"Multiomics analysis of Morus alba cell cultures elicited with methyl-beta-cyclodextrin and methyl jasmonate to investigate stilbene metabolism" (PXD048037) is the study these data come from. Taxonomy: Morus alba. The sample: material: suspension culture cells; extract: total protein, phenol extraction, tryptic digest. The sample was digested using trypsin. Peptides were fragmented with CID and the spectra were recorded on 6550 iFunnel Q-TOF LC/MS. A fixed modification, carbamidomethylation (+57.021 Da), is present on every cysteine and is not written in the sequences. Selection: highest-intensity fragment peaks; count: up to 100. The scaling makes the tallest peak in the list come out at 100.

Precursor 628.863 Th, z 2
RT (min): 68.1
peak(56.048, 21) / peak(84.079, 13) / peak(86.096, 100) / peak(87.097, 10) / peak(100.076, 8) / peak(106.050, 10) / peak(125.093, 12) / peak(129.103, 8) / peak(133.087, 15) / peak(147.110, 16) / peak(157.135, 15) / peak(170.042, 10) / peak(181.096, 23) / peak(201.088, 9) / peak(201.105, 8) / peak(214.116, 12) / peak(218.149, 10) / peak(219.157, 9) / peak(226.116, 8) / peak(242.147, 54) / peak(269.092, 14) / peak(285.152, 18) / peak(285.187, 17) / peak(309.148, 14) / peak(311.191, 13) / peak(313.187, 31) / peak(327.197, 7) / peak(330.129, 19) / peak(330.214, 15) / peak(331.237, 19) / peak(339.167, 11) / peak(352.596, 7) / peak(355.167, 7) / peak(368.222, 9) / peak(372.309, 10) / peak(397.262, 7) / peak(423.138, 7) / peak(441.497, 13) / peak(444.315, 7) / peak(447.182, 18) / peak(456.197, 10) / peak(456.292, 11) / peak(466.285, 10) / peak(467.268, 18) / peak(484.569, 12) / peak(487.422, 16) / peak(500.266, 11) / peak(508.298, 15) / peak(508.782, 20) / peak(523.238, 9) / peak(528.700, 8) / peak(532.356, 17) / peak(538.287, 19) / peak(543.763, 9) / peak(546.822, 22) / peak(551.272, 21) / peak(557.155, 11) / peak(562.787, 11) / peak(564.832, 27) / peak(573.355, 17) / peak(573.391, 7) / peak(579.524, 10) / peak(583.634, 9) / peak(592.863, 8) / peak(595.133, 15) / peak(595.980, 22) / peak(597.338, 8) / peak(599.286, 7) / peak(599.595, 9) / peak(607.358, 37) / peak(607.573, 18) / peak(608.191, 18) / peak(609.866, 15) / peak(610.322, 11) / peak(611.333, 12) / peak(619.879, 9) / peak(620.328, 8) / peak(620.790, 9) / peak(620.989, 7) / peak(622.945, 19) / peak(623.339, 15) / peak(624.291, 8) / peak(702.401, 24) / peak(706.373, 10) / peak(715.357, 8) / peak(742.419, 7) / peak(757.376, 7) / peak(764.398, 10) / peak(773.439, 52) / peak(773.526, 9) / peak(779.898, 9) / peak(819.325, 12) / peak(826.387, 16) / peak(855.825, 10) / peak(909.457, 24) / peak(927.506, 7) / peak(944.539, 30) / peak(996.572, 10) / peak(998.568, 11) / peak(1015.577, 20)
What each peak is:
218.15 y2 +AK
331.24 y3 +I
444.32 y4 +I
573.36 y5 +E
702.40 y6 +E
773.44 y7 +A
944.54 y8 +K[Carbamyl]
1015.58 y9 +A
508.30 y9(2+)
564.83 y10(2+) +L
242.15 b3 +GAL
313.19 b4 +A
129.10 y1-18
927.51 y8-17
467.27 b5-17
909.46 b9-17
330.13 int(AEE)
86.10 immonium L/I
Putative peptide: GALAK[Carbamyl]AEEIIAK (0.90)
Modifications: carbamylation on K5; Formula: C55H97N15O18; Calculated monoisotopic mass: 1255.7136 Da; Intensity explained: 33%; Backbone bonds with an ion: 9 of 11; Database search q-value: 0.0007; Protein match: Cysteine synthase (L484_006184, W9QVD8); Location: 130-141; Neutral mass: 1255.711 Da